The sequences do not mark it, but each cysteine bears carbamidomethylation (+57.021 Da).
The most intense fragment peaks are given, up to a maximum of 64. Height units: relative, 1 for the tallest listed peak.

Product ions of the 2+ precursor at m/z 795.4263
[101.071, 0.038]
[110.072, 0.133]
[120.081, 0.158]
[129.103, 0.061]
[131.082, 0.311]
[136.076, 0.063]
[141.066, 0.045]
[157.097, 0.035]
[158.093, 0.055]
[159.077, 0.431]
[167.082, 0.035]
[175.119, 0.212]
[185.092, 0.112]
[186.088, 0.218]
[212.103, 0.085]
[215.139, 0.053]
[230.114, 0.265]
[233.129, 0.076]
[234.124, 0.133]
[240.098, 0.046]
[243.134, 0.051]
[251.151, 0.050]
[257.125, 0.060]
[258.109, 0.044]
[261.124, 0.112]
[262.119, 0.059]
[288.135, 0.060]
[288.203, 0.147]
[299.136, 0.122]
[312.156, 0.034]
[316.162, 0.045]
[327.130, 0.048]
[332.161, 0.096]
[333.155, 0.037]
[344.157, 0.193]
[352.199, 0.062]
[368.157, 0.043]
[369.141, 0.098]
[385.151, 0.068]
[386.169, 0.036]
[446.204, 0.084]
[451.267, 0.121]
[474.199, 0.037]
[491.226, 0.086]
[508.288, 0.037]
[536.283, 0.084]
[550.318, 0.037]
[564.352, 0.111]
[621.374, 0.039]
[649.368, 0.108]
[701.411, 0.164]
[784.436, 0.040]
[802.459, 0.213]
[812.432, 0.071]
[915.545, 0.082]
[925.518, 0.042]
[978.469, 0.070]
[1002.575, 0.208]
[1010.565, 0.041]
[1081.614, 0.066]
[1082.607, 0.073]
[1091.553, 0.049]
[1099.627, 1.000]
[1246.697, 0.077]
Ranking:
1) SAANFPSLTHLYIR [confident]
Modified residues: none | Elemental formula: C73H112N20O20 | Explained intensity: 82% | Protein: CD180 antigen (CD180, Q99467) | Neutral mass: 1588.838 Da
Fragment annotation:
110.072	immonium H
120.081	immonium F
131.082	a2
136.076	immonium Y
141.066	b2-H2O
157.097	internal-PS-CO
158.093	y1-NH3
159.077	b2
167.082	internal-PS-H2O
175.119	y1
185.092	internal-PS
186.088	internal-AN
212.103	b3-H2O
215.139	internal-LT
230.114	b3
234.124	internal-NF-CO
251.151	internal-HL
257.125	internal-AAN
262.119	internal-NF
288.203	y2
316.162	a4
327.130	b4-NH3
332.161	internal-FPS
333.155	internal-ANF
344.157	b4
352.199	internal-LTH
446.204	internal-NFPS
451.267	y3
474.199	b5-NH3
491.226	b5
536.283	internal-PSLTH
550.318	y9^2
564.352	y4
649.368	internal-PSLTHL
701.411	y5
802.459	y6
915.545	y7
1002.575	y8
1081.614	y9-H2O
1082.607	y9-NH3
1099.627	y9
1246.697	y10

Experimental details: Sample organism: Homo sapiens. Recorded for this sample: clinical group: histologically normal; time: adult; material: monocytes; extract: basic reversed-phase peptide fractionation; method: basic reversed-phase fractionation, LTQ Orbitrap Velos; fraction: 02. Precursors were fragmented using HCD.